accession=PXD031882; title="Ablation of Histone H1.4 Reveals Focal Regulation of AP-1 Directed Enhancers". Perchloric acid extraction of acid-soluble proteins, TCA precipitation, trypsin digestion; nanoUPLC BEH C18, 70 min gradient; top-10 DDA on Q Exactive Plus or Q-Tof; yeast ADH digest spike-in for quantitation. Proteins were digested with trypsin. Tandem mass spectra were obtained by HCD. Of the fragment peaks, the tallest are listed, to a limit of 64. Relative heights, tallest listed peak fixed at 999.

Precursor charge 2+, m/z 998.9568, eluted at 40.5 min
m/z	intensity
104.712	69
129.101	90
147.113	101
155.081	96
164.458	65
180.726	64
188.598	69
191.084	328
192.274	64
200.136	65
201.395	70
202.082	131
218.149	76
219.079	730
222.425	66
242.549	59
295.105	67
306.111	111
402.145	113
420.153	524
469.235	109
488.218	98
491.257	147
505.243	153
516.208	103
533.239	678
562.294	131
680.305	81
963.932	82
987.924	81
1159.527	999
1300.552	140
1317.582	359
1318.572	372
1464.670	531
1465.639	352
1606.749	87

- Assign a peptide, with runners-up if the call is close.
  M(ox)ASNIFGTPEENQASWAK - 0.99

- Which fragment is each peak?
  m/z 129.101: y1-H2O+
m/z 147.113: y1+
m/z 155.081: b2-CH4SO+
m/z 191.084: a2+
m/z 202.082: int(SN)
m/z 218.149: y2+
m/z 219.079: b2+
m/z 306.111: b3+
m/z 402.145: b4-H2O+
m/z 420.153: b4+
m/z 491.257: y4+
m/z 505.243: a5+
m/z 516.208: b5-NH3+
m/z 533.239: b5+
m/z 562.294: y5+
m/z 680.305: b6+
m/z 1159.527: y10+
m/z 1464.670: y13+